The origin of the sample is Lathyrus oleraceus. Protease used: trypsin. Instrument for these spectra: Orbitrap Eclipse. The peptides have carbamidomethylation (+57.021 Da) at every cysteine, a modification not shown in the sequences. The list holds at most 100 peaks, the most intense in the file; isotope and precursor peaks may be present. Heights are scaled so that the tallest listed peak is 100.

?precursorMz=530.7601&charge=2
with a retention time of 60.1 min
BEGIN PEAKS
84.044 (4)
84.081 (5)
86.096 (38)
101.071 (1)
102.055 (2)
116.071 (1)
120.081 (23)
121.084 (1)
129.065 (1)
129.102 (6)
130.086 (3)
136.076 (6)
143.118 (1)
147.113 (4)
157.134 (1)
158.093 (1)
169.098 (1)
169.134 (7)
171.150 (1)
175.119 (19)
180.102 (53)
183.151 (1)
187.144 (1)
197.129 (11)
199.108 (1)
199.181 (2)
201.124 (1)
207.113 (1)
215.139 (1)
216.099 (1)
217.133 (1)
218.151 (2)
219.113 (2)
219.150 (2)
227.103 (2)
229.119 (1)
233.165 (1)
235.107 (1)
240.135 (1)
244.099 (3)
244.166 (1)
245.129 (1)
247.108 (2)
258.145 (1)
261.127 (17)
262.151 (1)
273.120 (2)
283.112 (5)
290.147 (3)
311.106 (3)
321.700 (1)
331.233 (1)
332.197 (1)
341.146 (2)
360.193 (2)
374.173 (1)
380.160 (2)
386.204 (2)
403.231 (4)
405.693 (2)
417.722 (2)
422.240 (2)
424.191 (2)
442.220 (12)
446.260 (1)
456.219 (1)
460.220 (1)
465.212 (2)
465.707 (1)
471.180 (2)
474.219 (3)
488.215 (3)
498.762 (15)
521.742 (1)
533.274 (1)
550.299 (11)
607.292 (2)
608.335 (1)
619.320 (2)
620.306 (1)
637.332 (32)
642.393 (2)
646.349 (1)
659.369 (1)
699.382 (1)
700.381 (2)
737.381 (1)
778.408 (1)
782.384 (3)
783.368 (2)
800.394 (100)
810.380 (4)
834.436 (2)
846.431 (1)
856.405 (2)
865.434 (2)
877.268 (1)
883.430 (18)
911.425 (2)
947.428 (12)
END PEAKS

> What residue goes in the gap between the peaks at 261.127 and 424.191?
The two peaks differ by 163.064; this matches tyrosine (Y), residue mass 163.063.

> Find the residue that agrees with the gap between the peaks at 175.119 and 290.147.
Between the peaks lies a gap of 115.028, matching aspartate (D), for which the residue mass is 115.027.

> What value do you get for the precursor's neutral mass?
With 1.00728 as the proton mass, (m/z − 1.00728) × 2 = 1059.506 Da.

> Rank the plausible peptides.
IM(+15.99)YSFLDR
Assignment confidence: very high
Competing matches: none found

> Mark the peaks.
86.096 [imm(L/I)], 120.081 [imm(F)], 121.084 [imm(F) 13C], 136.076 [imm(Y)], 158.093 [y1-17], 175.119 [y1], 197.129 [b2-64], 201.124 [LD-28 internal], 207.113 [SF-28 internal], 229.119 [LD internal], 235.107 [SF internal], 261.127 [b2], 273.120 [y2-17], 283.112 [M(+15.99)Y-28 internal], 290.147 [y2], 311.106 [M(+15.99)Y internal], 360.193 [b3-64], 386.204 [y3-17], 403.231 [y3], 424.191 [b3], 442.220 [y7-64^2+], 465.212 [y7-18^2+], 465.707 [y7-17^2+], 474.219 [y7^2+], 498.762 [precursor-64^2+], 533.274 [y4-17], 550.299 [y4], 619.320 [y5-18], 620.306 [y5-17], 637.332 [y5], 782.384 [y6-18], 783.368 [y6-17], 800.394 [y6], 883.430 [y7-64], 947.428 [y7]